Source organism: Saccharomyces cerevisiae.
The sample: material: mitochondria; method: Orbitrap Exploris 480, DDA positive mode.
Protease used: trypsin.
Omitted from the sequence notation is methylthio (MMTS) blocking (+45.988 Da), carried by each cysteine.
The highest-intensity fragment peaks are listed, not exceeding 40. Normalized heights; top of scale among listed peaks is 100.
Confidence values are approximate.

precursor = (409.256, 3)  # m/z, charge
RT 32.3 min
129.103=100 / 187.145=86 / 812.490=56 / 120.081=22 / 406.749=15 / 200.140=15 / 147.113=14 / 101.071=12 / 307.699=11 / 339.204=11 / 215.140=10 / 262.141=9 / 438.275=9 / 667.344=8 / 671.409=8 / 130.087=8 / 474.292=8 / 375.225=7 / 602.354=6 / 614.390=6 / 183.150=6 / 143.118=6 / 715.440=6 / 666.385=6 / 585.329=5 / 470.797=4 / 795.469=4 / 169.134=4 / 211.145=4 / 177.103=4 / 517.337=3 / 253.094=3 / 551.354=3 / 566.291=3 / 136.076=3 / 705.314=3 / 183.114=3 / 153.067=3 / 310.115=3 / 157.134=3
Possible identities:
1. TLAKPLQVLDK	0.99
Mods: none
Calculated mass: 1224.7442 Da
From protein: Peroxisomal hydratase-dehydrogenase-epimerase (FOX2, Q02207)
Residues: 709-719
Observed mass: 1224.746 Da
Marked peaks: 129.103 [y1-H2O] | 187.145 [a2] | 812.490 [y7] | 406.749 [y7²⁺] | 200.140 [AK internal] | 147.113 [y1] | 101.071 [imm. Q] | 339.204 [PLQ internal] | 215.140 [b2] | 262.141 [y2] | 438.275 [PLQV internal] | 130.087 [y1-NH3] | 474.292 [y4] | 375.225 [y3] | 602.354 [y5] | 183.150 [PL-CO internal] | 715.440 [y6] | 666.385 [PLQVLD internal] | 585.329 [y5-NH3] | 470.797 [y8²⁺] | 795.469 [y7-NH3] | 211.145 [PL internal] | 551.354 [PLQVL internal]